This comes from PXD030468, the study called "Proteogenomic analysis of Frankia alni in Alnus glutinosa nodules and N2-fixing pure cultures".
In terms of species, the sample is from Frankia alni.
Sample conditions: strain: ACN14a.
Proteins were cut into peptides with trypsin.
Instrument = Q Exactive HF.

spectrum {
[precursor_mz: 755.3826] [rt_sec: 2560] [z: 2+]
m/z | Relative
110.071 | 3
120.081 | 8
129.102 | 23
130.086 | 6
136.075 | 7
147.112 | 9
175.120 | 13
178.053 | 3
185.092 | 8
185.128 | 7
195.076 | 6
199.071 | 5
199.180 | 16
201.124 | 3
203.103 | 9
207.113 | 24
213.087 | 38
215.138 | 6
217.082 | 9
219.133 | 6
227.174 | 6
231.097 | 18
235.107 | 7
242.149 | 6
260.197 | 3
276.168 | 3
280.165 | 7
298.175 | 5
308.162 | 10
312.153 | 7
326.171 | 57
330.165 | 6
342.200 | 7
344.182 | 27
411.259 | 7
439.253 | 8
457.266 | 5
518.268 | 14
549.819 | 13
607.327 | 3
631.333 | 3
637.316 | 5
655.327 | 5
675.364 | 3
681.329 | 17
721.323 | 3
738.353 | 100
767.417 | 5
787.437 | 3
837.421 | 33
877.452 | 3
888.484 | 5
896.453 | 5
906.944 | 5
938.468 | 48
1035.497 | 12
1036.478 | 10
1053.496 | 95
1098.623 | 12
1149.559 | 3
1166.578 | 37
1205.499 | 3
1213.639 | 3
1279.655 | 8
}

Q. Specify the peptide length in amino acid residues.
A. A total of 13 residues.

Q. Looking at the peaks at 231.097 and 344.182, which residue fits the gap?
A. A residue mass of 113.084, that of leucine or isoleucine (L/I), matches the observed gap of 113.085.

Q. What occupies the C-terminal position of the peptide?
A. Arginine [R].

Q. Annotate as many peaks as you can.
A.
- 136.08: Y immonium
- 175.12: y1
- 199.07: int(DT-H2O)
- 199.18: int(LI-CO)
- 201.12: int(TV)
- 203.10: a2
- 213.09: b2-H2O
- 215.14: int(TL)
- 217.08: int(DT)
- 227.17: int(LI)
- 231.10: b2
- 276.17: y2
- 312.15: int(IDT-H2O)
- 326.17: b3-H2O
- 330.17: int(IDT)
- 342.20: int(LID)
- 344.18: b3
- 439.25: b4-H2O
- 457.27: b4
- 518.27: y4
- 631.33: y11-H2O++
- 655.33: b6-H2O
- 681.33: y5
- 721.32: y6-NH3
- 738.35: y6
- 837.42: y7
- 938.47: y8
- 1036.48: y9-NH3
- 1053.50: y9
- 1149.56: y10-NH3
- 1166.58: y10
- 1279.66: y11

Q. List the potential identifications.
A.
#1 ETLIDTVGYNQTR (confidence 0.99)

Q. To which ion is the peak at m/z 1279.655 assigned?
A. The identity of the m/z 1279.655 peak is y11: the last 11 residues (LIDTVGYNQTR), charge 1+.

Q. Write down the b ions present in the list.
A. b2, b3 and b4.

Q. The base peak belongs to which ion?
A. The annotation at m/z 738.353 is y6, which stands for the last 6 residues (GYNQTR), charge 1+.